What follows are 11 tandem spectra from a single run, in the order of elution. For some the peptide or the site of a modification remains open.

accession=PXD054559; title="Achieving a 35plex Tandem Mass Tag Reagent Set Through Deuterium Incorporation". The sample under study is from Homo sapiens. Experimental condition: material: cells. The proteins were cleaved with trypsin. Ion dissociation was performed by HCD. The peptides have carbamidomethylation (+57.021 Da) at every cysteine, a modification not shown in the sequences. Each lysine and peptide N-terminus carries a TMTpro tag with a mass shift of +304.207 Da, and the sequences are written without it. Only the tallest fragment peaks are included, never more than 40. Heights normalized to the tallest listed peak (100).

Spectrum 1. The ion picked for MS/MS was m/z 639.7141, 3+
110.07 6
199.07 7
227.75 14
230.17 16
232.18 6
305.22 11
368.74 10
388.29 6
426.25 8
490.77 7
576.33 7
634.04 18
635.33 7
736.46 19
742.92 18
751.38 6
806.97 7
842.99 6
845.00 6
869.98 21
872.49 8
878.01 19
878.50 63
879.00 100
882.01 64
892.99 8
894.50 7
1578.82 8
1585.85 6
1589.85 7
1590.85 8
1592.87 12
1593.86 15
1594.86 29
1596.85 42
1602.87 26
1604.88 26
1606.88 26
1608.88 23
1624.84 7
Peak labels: 736.46 y3, 368.74 y3^2, 426.25 y4^2, 490.77 y5^2, 634.04 precursor-NH3^3, 305.22 cleaved tag
Top candidate: AKEEDREK [probable, 90%]
Share of listed intensity explained: 10%
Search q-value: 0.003
Source protein: Calpastatin (CAST, P20810)
Organism: Homo sapiens
Neutral mass: 1916.120 Da

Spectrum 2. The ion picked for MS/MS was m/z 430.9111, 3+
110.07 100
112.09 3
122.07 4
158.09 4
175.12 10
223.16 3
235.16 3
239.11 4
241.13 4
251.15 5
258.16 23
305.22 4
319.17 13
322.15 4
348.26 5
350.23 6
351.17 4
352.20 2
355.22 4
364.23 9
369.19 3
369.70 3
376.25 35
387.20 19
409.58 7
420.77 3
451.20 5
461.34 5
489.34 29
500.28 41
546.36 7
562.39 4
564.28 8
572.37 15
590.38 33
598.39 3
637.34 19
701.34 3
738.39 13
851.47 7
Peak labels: 175.12 y1, 322.15 y2, 451.20 y3, 564.28 y4, 701.34 y5, 351.17 y5^2, 376.25 b1, 489.34 b2, 590.38 b3, 364.23 b4^2, 420.77 b5^2, 158.09 y1-NH3, 258.16 y2-CH4SO, 387.20 y3-CH4SO, 500.28 y4-CH4SO, 637.34 y5-CH4SO, 319.17 y5-CH4SO^2, 738.39 y6-CH4SO, 851.47 y7-CH4SO, 572.37 b3-H2O, 355.22 b4-H2O^2, 348.26 a1, 461.34 a2, 562.39 a3, 409.58 precursor-CH4SO^3, 223.16 int HL-CO, 239.11 int TH, 251.15 int HL, 352.20 int LTH, 110.07 immonium H, 112.09 immonium R-NH3, 305.22 cleaved tag
Top candidate: ALTHLEM(ox)R [secure, 99%]
Share of listed intensity explained: 93%
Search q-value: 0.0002
Source protein: Metastasis-associated protein MTA2 (MTA2, O94776)
Organism: Homo sapiens
Neutral mass: 1289.711 Da

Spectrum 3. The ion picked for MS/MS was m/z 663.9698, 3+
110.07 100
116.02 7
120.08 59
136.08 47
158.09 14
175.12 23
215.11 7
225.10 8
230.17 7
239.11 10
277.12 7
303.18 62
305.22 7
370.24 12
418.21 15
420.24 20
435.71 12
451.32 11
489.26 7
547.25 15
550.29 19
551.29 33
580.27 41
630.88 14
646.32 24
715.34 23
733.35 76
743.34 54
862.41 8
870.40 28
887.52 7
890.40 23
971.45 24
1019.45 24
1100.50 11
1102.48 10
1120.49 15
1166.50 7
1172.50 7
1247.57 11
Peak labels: 175.12 y1, 303.18 y3, 418.21 y4, 547.25 y5, 646.32 y6, 733.35 y7, 870.40 y8, 435.71 y8^2, 971.45 y9, 1100.50 y10, 1247.57 y11, 420.24 b1, 580.27 b2, 743.34 b3, 890.40 b4, 1019.45 b5, 1120.49 b6, 158.09 y1-NH3, 215.11 y2-NH3, 1102.48 b6-H2O, 715.34 a3, 862.41 a4, 225.10 int HS, 239.11 int TH, 277.12 int FE, 110.07 immonium H, 120.08 immonium F, 136.08 immonium Y, 305.22 cleaved tag
Top candidate: DCYFETHSVEDAGR [secure, 99%]
Share of listed intensity explained: 86%
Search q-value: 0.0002
Source protein: Tetratricopeptide repeat protein 5 (TTC5, Q8N0Z6)
Organism: Homo sapiens
Neutral mass: 1988.888 Da

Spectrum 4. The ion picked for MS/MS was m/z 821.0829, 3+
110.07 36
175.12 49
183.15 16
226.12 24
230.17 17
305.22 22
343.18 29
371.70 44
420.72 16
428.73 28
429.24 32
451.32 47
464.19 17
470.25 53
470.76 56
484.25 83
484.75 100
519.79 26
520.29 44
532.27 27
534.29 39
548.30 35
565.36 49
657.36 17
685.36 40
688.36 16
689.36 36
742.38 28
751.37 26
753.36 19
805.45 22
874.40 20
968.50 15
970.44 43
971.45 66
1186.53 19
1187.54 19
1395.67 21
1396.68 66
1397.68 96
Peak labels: 175.12 y1, 532.27 y4, 970.44 y8, 1395.67 y12, 548.30 b3, 685.36 b4, 343.18 b4^2, 742.38 b5, 371.70 b5^2, 484.25 b7^2, 657.36 a4, 110.07 immonium H, 305.22 cleaved tag, 484.75 b7^2+i
Top candidate: GGEHGPQVPLSQPPEDELDR [probable, 90%]
Share of listed intensity explained: 39%
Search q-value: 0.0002
Source protein: Thyroid receptor-interacting protein 6 (TRIP6, Q15654)
Organism: Homo sapiens
Neutral mass: 2460.227 Da

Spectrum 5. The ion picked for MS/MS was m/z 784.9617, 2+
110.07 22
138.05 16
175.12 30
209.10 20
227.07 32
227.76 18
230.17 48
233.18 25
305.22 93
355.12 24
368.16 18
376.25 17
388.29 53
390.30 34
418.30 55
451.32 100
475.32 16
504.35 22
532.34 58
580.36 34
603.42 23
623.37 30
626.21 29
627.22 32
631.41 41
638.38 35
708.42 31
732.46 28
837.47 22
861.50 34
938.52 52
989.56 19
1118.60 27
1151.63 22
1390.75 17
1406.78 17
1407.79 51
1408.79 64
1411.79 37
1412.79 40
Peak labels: 451.32 y1, 580.36 y2, 708.42 y3, 837.47 y4, 938.52 y5, 1151.63 y7, 418.30 b1, 532.34 b2, 631.41 b3, 732.46 b4, 861.50 b5, 989.56 b6, 1118.60 b7, 390.30 a1, 504.35 a2, 603.42 a3, 305.22 cleaved tag
Top candidate: LNVTEQEK [secure, 99%]
Share of listed intensity explained: 50%
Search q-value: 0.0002
Source protein: Alpha-enolase (ENO1, P06733)
Organism: Homo sapiens
Neutral mass: 1567.909 Da

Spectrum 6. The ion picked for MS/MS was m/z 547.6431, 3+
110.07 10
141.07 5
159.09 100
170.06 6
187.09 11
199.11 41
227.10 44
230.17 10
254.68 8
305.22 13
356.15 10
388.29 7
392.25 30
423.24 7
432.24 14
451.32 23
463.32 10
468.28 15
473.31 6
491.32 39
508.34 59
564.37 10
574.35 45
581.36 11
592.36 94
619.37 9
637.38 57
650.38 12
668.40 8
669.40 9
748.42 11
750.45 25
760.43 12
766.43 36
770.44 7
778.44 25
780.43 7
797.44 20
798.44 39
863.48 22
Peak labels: 451.32 y1, 508.34 y2, 254.68 y2^2, 637.38 y3, 766.43 y4, 863.48 y5, 432.24 y5^2, 392.25 b1, 491.32 b2, 592.36 b3, 778.44 b4, 619.37 y3-H2O, 748.42 y4-H2O, 423.24 y5-H2O^2, 473.31 b2-H2O, 574.35 b3-H2O, 760.43 b4-H2O, 463.32 a2, 564.37 a3, 750.45 a4, 199.11 int PE-CO, 227.10 int PE, 356.15 int PEE, 159.09 immonium W, 305.22 cleaved tag
Top candidate: SVTWPEEGK [secure, 99%]
Share of listed intensity explained: 81%
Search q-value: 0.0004
Source protein: Serine/threonine-protein phosphatase 1 regulatory subunit 10 (PPP1R10, Q96QC0)
Organism: Homo sapiens
Neutral mass: 1639.907 Da

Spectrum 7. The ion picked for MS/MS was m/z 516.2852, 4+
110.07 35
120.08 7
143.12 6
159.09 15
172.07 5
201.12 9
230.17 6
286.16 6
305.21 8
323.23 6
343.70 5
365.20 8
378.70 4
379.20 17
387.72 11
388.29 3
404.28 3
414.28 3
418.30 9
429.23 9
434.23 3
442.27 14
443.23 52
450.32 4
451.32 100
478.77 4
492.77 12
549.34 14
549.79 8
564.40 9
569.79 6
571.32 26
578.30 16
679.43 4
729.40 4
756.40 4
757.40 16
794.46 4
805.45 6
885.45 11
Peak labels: 451.32 y1, 564.40 y2, 679.43 y3, 794.46 y4, 442.27 b1, 571.32 b2, 286.16 b2^2, 757.40 b3, 379.20 b3^2, 885.45 b4, 443.23 b4^2, 492.77 b5^2, 549.79 b6^2, 578.30 b7^2, 434.23 b4-H2O^2, 569.79 b7-NH3^2, 414.28 a1, 729.40 a3, 172.07 int NG, 110.07 immonium H, 159.09 immonium W, 305.21 cleaved tag
Top candidate: HEWQVNGLDDIK [secure, 99%]
Share of listed intensity explained: 76%
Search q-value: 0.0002
Source protein: Cofilin-2 (CFL2, Q9Y281)
Organism: Homo sapiens
Neutral mass: 2061.112 Da

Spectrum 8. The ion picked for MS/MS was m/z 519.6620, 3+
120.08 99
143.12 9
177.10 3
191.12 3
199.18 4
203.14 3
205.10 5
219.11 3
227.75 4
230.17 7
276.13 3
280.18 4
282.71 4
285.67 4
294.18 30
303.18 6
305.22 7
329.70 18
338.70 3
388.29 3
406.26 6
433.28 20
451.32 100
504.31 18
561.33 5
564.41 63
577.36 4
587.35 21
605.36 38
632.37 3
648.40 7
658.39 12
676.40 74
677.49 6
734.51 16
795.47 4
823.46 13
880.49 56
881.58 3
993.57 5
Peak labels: 451.32 y1, 564.41 y2, 282.71 y2^2, 677.49 y3, 734.51 y4, 881.58 y5, 433.28 b1, 504.31 b2, 605.36 b3, 676.40 b4, 823.46 b5, 880.49 b6, 993.57 b7, 587.35 b3-H2O, 658.39 b4-H2O, 577.36 a3, 648.40 a4, 795.47 a5, 177.10 int FG-CO, 191.12 int AF-CO, 205.10 int FG, 219.11 int AF, 276.13 int AFG, 120.08 immonium F, 305.22 cleaved tag
Top candidate: QATAFGLLK [secure, 99%]
Share of listed intensity explained: 84%
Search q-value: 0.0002
Source protein: Small subunit processome component 20 homolog (UTP20, O75691)
Organism: Homo sapiens
Neutral mass: 1555.964 Da

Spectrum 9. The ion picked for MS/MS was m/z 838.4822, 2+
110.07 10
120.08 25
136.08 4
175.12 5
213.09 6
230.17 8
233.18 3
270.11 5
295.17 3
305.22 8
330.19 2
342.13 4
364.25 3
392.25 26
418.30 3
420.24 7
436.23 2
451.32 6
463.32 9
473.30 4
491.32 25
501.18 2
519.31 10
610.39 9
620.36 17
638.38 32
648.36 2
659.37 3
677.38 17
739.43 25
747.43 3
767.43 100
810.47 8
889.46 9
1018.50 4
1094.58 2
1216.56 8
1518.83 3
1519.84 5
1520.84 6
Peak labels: 175.12 y1, 418.30 b1, 305.22 cleaved tag
Top candidate: LALLEVQEETAR [uncertain, 60%]
Neutral mass: 1674.950 Da

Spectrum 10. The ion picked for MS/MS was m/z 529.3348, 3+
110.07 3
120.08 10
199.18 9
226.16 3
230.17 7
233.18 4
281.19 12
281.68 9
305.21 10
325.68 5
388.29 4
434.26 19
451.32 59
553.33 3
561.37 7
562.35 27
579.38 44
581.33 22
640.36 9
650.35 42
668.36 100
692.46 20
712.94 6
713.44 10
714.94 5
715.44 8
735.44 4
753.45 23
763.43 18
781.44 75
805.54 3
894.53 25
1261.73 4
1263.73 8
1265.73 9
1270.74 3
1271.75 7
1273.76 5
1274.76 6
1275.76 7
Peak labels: 451.32 y1, 226.16 y1^2, 579.38 y2, 692.46 y3, 805.54 y4, 434.26 b1, 581.33 b2, 668.36 b3, 781.44 b4, 894.53 b5, 561.37 y2-H2O, 562.35 y2-NH3, 281.68 y2-NH3^2, 650.35 b3-H2O, 763.43 b4-H2O, 553.33 a2, 640.36 a3, 753.45 a4, 120.08 immonium F, 305.21 cleaved tag
Top candidate: EFSILLQK [secure, 99%]
Share of listed intensity explained: 81%
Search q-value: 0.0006
Source protein: Dystonin (DST, Q03001)
Organism: Homo sapiens
Neutral mass: 1584.983 Da

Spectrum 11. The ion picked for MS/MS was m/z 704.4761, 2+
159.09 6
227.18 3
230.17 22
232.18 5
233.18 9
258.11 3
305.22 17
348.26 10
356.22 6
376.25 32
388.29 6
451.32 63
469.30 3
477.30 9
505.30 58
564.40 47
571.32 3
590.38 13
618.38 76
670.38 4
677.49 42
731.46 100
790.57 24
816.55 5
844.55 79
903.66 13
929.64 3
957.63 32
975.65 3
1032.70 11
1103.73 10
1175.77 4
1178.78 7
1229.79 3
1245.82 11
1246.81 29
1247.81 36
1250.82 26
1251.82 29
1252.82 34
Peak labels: 451.32 y1, 564.40 y2, 677.49 y3, 790.57 y4, 903.66 y5, 1032.70 y6, 376.25 b1, 505.30 b2, 618.38 b3, 731.46 b4, 844.55 b5, 957.63 b6, 348.26 a1, 477.30 a2, 590.38 a3, 816.55 a5, 929.64 a6, 227.18 int LI, 356.22 int ELI, 469.30 int ELIL, 305.22 cleaved tag
Top candidate: AELILLK [uncertain, 55%]; AELLLLK [outside chance, 20%]; AEIILLK [outside chance, 20%]
Neutral mass: 1406.938 Da